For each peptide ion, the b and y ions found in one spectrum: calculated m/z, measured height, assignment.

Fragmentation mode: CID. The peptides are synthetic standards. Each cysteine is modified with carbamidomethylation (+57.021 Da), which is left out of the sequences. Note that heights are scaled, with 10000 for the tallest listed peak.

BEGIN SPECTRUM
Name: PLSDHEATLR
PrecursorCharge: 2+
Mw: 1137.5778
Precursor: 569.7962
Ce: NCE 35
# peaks
175.119 300 = y(1)
211.144 900 = b(2)
288.203 300 = y(2)
298.176 1700 = b(3)
340.156 200 = b(6)++
363.698 2000 = y(6)++
389.251 700 = y(3)
413.203 1700 = b(4)
421.212 400 = y(7)++
426.198 100 = b(8)++
460.288 2100 = y(4)
464.728 7202 = y(8)++
482.740 100 = b(9)++
521.270 3501 = y(9)++
550.262 1300 = b(5)
589.330 2400 = y(5)
679.305 1200 = b(6)
726.389 5098 = y(6)
750.342 500 = b(7)
841.416 1600 = y(7)
851.389 300 = b(8)
928.448 10000 = y(8)
964.473 500 = b(9)
1041.532 500 = y(9)
END SPECTRUM

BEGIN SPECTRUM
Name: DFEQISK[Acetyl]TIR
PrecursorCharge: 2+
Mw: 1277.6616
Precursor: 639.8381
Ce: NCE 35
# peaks
263.103 1000 = b(2)
288.203 1100 = y(2)
389.251 3301 = y(3)
392.145 1400 = b(3)
444.269 200 = y(7)++
508.790 1700 = y(8)++
520.204 2800 = b(4)
559.356 2200 = y(4)
582.325 200 = y(9)++
633.288 400 = b(5)
646.388 10000 = y(5)
720.320 1200 = b(6)
759.472 3899 = y(6)
887.531 2500 = y(7)
890.425 1300 = b(7)
991.473 1100 = b(8)
1016.573 800 = y(8)
1104.557 600 = b(9)
END SPECTRUM

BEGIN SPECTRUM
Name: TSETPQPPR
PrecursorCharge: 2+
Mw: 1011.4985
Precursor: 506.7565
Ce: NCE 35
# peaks
175.119 119 = y(1)
189.087 1190 = b(2)
272.172 238 = y(2)
297.672 1071 = y(5)++
318.130 714 = b(3)
348.195 357 = y(6)++
369.224 5356 = y(3)
412.717 833 = y(7)++
419.177 4167 = b(4)
456.233 476 = y(8)++
594.336 10000 = y(5)
644.289 2500 = b(6)
695.383 3215 = y(6)
824.426 2739 = y(7)
END SPECTRUM

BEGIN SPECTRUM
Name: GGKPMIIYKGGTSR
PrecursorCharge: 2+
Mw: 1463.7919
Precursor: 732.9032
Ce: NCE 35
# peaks
243.145 300 = b(3)
262.151 200 = y(2)
340.198 300 = b(4)
420.220 400 = y(4)
441.246 100 = y(8)++
471.238 600 = b(5)
477.242 2100 = y(5)
497.788 400 = y(9)++
563.308 200 = y(10)++
584.323 1400 = b(6)
605.337 1600 = y(6)
611.834 10000 = y(11)++
675.882 2100 = y(12)++
697.407 1801 = b(7)
704.392 200 = y(13)++
768.400 3701 = y(7)
860.470 900 = b(8)
881.484 4099 = y(8)
988.565 1000 = b(9)
994.568 1600 = y(9)
1045.586 200 = b(10)
1125.609 700 = y(10)
1222.661 6802 = y(11)
1290.688 200 = b(13)
END SPECTRUM

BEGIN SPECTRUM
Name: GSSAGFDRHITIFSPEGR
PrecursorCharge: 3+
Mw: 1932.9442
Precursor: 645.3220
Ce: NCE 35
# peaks
232.093 1700 = b(3)
361.183 100 = y(3)
453.738 200 = y(8)++
458.236 6201 = y(4)
507.220 300 = b(6)
510.280 300 = y(9)++
514.749 8398 = b(10)++
545.268 4800 = y(5)
565.273 5200 = b(11)++
578.809 400 = y(10)++
622.247 6899 = b(7)
656.860 2800 = y(11)++
692.336 8901 = y(6)
695.349 4199 = b(13)++
714.373 1400 = y(12)++
738.865 3101 = b(14)++
778.348 500 = b(8)
787.907 1801 = y(13)++
805.420 4199 = y(7)
816.418 6001 = y(14)++
851.913 6001 = b(16)++
880.424 400 = b(17)++
895.453 1600 = y(16)++
906.468 10000 = y(8)
915.407 2800 = b(9)
938.969 200 = y(17)++
1019.552 500 = y(9)
1028.491 700 = b(10)
1242.623 200 = b(12)
END SPECTRUM